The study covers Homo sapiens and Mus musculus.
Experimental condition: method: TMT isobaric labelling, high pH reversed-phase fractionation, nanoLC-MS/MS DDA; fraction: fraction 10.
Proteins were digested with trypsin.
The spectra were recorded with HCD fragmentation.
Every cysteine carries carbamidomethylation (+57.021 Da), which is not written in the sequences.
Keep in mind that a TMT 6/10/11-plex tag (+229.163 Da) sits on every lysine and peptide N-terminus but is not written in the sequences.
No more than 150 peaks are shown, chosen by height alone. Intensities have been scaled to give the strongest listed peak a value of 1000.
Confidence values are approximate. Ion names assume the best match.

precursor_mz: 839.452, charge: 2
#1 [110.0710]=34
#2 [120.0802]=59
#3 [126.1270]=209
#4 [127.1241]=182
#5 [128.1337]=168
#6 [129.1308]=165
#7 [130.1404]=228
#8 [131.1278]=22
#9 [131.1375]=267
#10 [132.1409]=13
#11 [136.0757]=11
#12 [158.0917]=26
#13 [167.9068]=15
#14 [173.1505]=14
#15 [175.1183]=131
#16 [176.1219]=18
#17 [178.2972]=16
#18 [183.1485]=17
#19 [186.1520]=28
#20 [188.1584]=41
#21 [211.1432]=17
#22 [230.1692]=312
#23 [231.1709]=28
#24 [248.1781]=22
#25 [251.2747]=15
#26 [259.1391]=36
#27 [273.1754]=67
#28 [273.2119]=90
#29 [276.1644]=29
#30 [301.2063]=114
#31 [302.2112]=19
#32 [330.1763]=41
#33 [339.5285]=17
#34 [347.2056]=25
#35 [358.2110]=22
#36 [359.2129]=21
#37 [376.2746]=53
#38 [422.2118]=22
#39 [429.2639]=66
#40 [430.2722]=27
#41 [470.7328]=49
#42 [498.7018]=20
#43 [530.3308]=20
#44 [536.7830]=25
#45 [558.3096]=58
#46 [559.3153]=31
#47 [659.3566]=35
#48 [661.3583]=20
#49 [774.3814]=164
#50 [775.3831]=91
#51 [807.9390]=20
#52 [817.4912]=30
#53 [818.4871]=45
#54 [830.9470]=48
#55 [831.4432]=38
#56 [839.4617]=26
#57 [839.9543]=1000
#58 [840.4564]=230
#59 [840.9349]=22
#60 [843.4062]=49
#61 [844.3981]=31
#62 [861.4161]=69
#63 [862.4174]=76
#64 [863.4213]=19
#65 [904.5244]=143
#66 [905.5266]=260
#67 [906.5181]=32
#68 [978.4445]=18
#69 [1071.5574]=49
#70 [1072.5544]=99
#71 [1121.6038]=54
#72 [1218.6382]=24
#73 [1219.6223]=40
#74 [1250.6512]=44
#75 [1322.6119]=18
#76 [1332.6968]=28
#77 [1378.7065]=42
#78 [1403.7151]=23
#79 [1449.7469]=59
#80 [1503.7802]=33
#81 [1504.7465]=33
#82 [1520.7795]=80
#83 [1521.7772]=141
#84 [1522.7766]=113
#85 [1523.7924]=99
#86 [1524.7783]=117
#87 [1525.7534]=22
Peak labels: 175.1183 [y1], 276.1644 [y2], 347.2056 [y3], 817.4912 [y7], 904.5244 [y8], 301.2063 [b1], 429.2639 [b2], 558.3096 [b3], 659.3566 [b4], 774.3814 [b5], 861.4161 [b6], 1071.5574 [b8], 1218.6382 [b9], 1503.7802 [b12], 158.0917 [y1-NH3], 259.1391 [y2-NH3], 330.1763 [y3-NH3], 843.4062 [b6-H2O], 844.3981 [b6-NH3], 273.2119 [a1], 830.9470 [parent-NH3^2], 358.2110 [int. PLF], 120.0802 [immonium F], 230.1692 [cleaved tag], 126.1270 [reporter], 127.1241 [reporter], 128.1337 [reporter], 129.1308 [reporter], 130.1404 [reporter], 131.1375 [reporter], 132.1409 [reporter isotope], 176.1219 [y1 isotope], 231.1709 [cleaved tag isotope], 302.2112 [b1 isotope], 559.3153 [b3 isotope], 775.3831 [b5 isotope], 831.4432 [parent-NH3^2 isotope], 862.4174 [b6 isotope], 863.4213 [b6 2nd isotope]
Sequence: AQETDSPLFLATR
Confidence in the match: confident, 99%
Other contenders: none
Intensity explained: 50%
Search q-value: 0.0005
Precursor neutral mass: 1676.889 Da
Residues the ladder does not order: P7-L8